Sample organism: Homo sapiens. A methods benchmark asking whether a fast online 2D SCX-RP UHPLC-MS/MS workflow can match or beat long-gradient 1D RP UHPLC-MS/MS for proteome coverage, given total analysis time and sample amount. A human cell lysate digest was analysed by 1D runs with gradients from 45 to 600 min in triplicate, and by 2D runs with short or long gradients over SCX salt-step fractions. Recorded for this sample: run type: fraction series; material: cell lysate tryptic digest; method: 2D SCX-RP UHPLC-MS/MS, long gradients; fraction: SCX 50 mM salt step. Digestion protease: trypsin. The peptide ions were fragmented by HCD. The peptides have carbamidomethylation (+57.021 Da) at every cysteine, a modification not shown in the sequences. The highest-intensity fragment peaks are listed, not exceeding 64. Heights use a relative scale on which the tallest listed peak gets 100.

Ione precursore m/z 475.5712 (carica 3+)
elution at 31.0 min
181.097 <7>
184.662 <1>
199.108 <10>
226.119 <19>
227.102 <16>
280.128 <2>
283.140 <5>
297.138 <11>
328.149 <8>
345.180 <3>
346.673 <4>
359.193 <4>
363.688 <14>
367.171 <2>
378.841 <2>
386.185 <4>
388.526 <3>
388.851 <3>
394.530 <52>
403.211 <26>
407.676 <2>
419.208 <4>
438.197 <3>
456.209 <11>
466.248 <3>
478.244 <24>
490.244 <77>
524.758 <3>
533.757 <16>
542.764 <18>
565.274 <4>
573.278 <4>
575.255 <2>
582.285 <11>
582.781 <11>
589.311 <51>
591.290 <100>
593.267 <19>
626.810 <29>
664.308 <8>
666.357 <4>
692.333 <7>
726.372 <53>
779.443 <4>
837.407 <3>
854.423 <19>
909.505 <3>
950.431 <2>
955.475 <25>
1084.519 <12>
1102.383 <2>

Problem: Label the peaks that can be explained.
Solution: 403.211 -> y3; 490.244 -> y4; 589.311 -> y5; 726.372 -> y6; 363.688 -> y6++; 854.423 -> y7; 955.475 -> y8; 478.244 -> y8++; 1084.519 -> y9; 542.764 -> y9++; 591.290 -> y10++; 394.530 -> y10+++; 626.810 -> y11++; 386.185 -> y3-NH3; 837.407 -> y7-NH3; 419.208 -> y7-NH3++; 533.757 -> y9-H2O++; 582.285 -> y10-H2O++; 582.781 -> y10-NH3++; 226.119 -> b3-H2O; 199.108 -> PQ[Deamidated]-CO internal; 227.102 -> PQ[Deamidated] internal; 328.149 -> PQ[Deamidated]T internal; 367.171 -> TQH internal; 456.209 -> PQ[Deamidated]TQ internal; 593.267 -> PQ[Deamidated]TQH internal; 692.333 -> PQ[Deamidated]TQHV internal

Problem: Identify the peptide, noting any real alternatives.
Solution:
1) ATAPQ[Deamidated]TQHVSPMR: 0.99